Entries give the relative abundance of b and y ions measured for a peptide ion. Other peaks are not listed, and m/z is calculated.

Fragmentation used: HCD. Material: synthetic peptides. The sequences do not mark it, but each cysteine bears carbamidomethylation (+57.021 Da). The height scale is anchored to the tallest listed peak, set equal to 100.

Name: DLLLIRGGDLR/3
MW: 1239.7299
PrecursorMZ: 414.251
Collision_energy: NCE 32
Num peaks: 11
175.1190 20 y1
229.1183 19 b2
288.2030 51 y2
337.1906 5 y6++
342.2024 2 b3
393.7327 22 y7++
450.2747 52 y8++
506.8167 100 y9++
517.2729 11 y5
563.3588 2 y10++
838.5145 3 b8

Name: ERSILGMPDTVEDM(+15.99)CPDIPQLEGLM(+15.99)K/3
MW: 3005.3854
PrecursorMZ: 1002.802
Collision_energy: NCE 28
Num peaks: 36
147.1128 3 y1
294.1482 7 y2
373.1830 2 b3
464.2537 19 y4
466.2495 23 y8++
486.2671 6 b4
522.7916 2 y9++
550.7739 5 b10++
593.2963 10 y5
599.3511 20 b5
628.8314 13 y11++
656.3726 7 b6
706.3804 11 y6
708.8467 7 y12++
722.3428 5 b13++
782.3644 2 y13++
787.4131 69 b7
795.8605 3 b14++
834.4390 4 y7
875.8759 3 b15++
931.4918 100 y8
953.9334 2 y16++
999.4928 8 b9
1038.4578 4 b18++
1044.5758 7 y9
1100.5405 8 b10
1110.4971 9 y19++
1159.6028 4 y10
1199.6089 16 b11
1207.5554 2 b21++
1256.6555 38 y11
1328.6515 12 b12
1416.6862 7 y12
1443.6785 8 b13
1590.7139 5 b14
1750.7445 3 b15

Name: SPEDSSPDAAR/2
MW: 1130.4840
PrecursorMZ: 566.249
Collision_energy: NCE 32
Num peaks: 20
175.1190 8 y1
185.0921 48 b2
246.1561 4 y2
265.1401 5 y5++
308.6561 2 y6++
314.1347 21 b3
317.1932 26 y3
429.1616 27 b4
432.2201 5 y4
516.1936 11 b5
522.7333 100 y10++
529.2729 66 y5
603.2256 3 b6
616.3049 38 y6
703.3369 61 y7
815.3054 2 b8
818.3639 88 y8
947.4065 71 y9
957.3796 3 b10
1044.4592 2 y10

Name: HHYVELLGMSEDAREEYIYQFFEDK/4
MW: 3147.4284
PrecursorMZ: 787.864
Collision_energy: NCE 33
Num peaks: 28
147.1128 43 y1
262.1397 33 y2
269.1320 8 b4++
275.1251 54 b2
333.6534 30 b5++
390.1954 41 b6++
391.1823 21 y3
438.1884 19 b3
446.7374 16 b7++
475.2481 27 b8++
537.2568 24 b4
538.2507 52 y4
666.2994 85 b5
685.3192 46 y5
779.3835 100 b6
813.3777 29 y6
869.4096 29 y13++
892.4676 17 b7
926.9230 11 y14++
948.9309 25 b16++
949.4890 54 b8
976.4411 43 y7
991.4443 15 y15++
1030.4625 21 b17++
1034.9603 35 y16++
1087.0046 12 b18++
1128.9913 73 y18++
1185.5333 18 y19++

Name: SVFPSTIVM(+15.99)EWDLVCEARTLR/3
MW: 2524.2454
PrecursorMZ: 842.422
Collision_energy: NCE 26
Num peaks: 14
175.1190 4 y1
187.1077 19 b2
288.2030 3 y2
334.1761 11 b3
559.3110 2 y9++
709.8641 4 y11++
774.3854 6 y12++
847.9031 12 y13++
897.4373 22 y14++
953.9793 12 y15++
1004.5032 13 y16++
1048.0192 17 y17++
1096.5455 100 y18++
1170.0797 20 y19++

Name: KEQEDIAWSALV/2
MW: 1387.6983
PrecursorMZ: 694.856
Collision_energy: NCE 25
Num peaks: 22
118.0863 6 y1
231.1703 80 y2
302.2074 8 y3
386.2034 2 b3
389.2395 17 y4
407.7007 6 b7++
500.7404 25 b8++
515.2460 4 b4
544.2563 32 b9++
575.3188 12 y5
579.7749 46 b10++
630.2729 4 b5
636.3170 42 b11++
646.3559 6 y6
743.3570 23 b6
759.4399 1 y7
814.3941 37 b7
874.4669 1 y8
1000.4734 31 b8
1087.5055 15 b9
1158.5426 100 b10
1271.6266 6 b11